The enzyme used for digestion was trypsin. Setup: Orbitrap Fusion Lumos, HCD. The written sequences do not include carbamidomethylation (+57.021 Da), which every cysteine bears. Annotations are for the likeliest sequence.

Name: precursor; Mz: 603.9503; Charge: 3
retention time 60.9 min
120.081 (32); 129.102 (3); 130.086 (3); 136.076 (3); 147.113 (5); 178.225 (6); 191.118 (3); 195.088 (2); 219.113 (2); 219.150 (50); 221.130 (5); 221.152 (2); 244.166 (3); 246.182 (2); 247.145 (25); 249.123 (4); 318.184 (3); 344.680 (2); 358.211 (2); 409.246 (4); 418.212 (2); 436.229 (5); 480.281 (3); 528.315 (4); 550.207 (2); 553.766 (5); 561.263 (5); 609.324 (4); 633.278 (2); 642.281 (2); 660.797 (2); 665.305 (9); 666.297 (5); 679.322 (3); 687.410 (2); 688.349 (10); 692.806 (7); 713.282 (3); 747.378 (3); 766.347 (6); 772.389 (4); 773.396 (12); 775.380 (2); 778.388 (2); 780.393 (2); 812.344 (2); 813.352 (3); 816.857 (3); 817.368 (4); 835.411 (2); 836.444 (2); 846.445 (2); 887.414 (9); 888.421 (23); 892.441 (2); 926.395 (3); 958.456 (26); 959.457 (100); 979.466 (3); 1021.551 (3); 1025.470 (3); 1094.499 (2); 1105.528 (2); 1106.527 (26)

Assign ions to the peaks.
147.113 = y1, 244.166 = y2, 358.211 = y3, 528.315 = y5, 688.349 = y6, 344.680 = y6²⁺, 835.411 = y7, 418.212 = y7²⁺, 892.441 = y8, 979.466 = y9, 1094.499 = y10, 129.102 = y1-H2O, 130.086 = y1-NH3, 813.352 = b7-H2O, 120.081 = immonium F

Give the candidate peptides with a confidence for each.
VSQNTWDSGFCAVNPK
How sure: 99%

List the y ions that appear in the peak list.
y1, y2, y3, y5, y6, y7, y8, y9 and y10.

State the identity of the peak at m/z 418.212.
m/z: 418.212 | Ion: y7²⁺ | Description: the last 7 residues (FCAVNPK), charge 2+

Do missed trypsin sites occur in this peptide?
Zero.